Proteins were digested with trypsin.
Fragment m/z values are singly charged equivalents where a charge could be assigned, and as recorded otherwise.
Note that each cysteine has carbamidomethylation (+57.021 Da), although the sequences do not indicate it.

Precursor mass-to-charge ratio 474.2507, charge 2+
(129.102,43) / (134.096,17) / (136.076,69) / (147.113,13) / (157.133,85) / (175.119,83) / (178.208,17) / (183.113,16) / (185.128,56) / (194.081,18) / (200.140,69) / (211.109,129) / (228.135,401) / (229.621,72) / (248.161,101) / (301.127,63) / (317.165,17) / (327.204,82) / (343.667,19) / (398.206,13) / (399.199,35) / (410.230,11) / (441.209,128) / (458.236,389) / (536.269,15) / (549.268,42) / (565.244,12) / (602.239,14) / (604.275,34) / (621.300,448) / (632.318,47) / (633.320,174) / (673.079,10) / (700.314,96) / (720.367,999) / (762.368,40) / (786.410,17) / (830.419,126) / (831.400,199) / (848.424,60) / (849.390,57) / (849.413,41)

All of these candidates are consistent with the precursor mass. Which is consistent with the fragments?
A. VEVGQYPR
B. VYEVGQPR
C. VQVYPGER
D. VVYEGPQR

Option: C; peptide: VQVYPGER. Matched b and y fragment ions: 2 for A, 2 for B, 8 for C and 2 for D.

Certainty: confident, 98%
Fragment assignments:
- 175.12: y(1)
- 458.24: y(4)
- 229.62: y(4)(2+)
- 621.30: y(5)
- 720.37: y(6)
- 848.42: y(7)
- 228.14: b(2)
- 327.20: b(3)
- 441.21: y(4)-NH3
- 604.28: y(5)-NH3
- 830.42: y(7)-H2O
- 831.40: y(7)-NH3
- 211.11: b(2)-NH3
- 200.14: a(2)
- 136.08: imm(Y)